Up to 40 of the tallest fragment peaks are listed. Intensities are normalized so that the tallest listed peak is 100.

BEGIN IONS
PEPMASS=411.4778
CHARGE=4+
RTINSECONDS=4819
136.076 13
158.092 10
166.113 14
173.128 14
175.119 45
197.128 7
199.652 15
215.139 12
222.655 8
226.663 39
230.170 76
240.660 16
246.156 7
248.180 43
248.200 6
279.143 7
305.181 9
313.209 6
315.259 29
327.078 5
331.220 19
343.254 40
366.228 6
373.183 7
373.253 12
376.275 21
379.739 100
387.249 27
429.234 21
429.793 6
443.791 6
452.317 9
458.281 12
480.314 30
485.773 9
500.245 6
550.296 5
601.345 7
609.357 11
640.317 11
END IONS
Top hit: [TMT6plex]-LHELTVM[Oxidation]QDRR [confident, 98%]
Monoisotopic mass: 1641.8824 Da; Precursor error: -0.2 ppm; Backbone bonds with an ion: 5 of 10; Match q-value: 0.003; Measured neutral mass: 1641.882 Da
Matched peaks: 175.119 (y1 +R) | 331.220 (y2 +R) | 166.113 (y2 2+) | 343.254 (b1 +[TMT6plex]-L) | 480.314 (b2 +H) | 240.660 (b2 2+) | 609.357 (b3 +E) | 305.181 (b3 2+) | 158.092 (y1-NH3) | 313.209 (y2-H2O) | 279.143 (y4-NH3 2+) | 315.259 (a1) | 452.317 (a2) | 230.170 (tag ion)

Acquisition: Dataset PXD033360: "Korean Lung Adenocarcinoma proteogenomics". organism=Homo sapiens. Experimental condition: material: lung tissue; clinical group: never-smoker lung adenocarcinoma without EGFR or ALK alteration; extract: tryptic peptides, high-pH reversed-phase fraction, global proteome; fraction: 6. Protein digestion was performed with trypsin. The instrument was Q Exactive, and the fragmentation method was HCD.